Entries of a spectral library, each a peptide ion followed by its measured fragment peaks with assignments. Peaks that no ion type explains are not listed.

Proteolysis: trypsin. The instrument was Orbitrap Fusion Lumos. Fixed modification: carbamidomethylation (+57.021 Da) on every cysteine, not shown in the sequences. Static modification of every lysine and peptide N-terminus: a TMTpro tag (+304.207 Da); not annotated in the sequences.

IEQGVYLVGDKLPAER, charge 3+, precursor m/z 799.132
136.075/46 imm Y
175.118/67 y1
305.212/45 intact tag
390.303/26 a1
418.297/96 b1
472.249/100 y4
509.319/71 y6 2+
547.340/40 b2
585.334/23 y5
675.394/35 b3
732.418/78 b4
831.485/82 b5
994.552/45 b6
1017.638/39 y6
1189.680/67 y8
1190.684/93 y8 isotope
1206.692/22 b8
1288.749/37 y9
1289.746/50 y9 isotope
1378.759/15 b10
1564.895/18 y11
Confidence in the match: secure, 99%

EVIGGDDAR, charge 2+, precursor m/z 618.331
175.118/14 y1
229.129/5 y2-NH3
230.076/1 internal-GGD
246.155/100 y2
305.214/4 intact tag
344.155/4 y3-NH3
345.103/4 internal-GGDD
361.182/27 y3
406.261/4 a1
434.256/21 b1
459.182/2 y4-NH3
505.333/3 a2
516.203/1 y5-NH3
533.231/1 y5
533.325/24 b2
573.223/3 y6-NH3
590.252/6 y6
609.323/4 prec-H2O 2+
646.409/17 b3
686.305/1 y7-NH3
703.334/7 y7
703.428/5 b4
760.452/2 b5
785.372/1 y8-NH3
802.403/15 y8
875.478/11 b6
990.504/33 b7
Confidence in the match: secure, 99%